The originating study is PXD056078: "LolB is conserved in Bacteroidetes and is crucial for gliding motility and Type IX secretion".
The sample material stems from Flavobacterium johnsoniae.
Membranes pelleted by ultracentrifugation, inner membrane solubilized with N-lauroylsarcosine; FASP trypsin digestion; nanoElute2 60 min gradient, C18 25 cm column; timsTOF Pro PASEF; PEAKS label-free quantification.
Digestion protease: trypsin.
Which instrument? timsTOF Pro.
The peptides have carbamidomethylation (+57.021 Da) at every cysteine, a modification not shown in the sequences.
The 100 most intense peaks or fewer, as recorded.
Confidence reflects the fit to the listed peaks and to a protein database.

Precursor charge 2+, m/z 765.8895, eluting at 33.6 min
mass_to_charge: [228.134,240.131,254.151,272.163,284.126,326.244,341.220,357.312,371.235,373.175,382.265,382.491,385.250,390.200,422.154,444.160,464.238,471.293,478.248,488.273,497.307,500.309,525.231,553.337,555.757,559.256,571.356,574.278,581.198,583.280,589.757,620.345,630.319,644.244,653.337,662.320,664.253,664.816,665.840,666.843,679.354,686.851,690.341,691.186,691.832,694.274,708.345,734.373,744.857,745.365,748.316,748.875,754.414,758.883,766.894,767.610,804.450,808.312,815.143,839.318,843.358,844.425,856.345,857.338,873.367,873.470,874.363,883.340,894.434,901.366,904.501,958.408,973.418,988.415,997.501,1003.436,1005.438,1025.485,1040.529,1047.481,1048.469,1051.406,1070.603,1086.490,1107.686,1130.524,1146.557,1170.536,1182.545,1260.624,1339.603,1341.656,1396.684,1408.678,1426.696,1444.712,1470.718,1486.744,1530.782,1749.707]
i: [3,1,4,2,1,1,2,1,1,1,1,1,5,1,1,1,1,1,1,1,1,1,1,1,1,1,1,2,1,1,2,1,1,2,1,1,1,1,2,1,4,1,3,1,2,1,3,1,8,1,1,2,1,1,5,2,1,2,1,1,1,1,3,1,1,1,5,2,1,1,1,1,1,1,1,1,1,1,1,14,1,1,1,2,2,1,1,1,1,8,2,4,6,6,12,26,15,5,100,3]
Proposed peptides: {"IASIVGRYYAM[+15.9949]DR": "very likely, 90%"}
Modified residues: oxidation on M11
Elemental formula: C67H107N19O20S
Mass error: -1.0 ppm
Backbone bonds with an ion: 3 of 12
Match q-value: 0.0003
Protein match: 2,3-bisphosphoglycerate-independent phosphoglycerate mutase (gpmI, A5FJ26)
Position in protein: 177-189
Precursor neutral mass: 1529.764 Da
Stretches of unproven order: I1-S3, G6-R13
Interpreted peaks: b3-H2O at 254.151 | b3 at 272.163 | b4 at 385.250 | y10++ at 630.319 | y7-NH3 at 973.418 | y8 at 1047.481 | y9 at 1146.557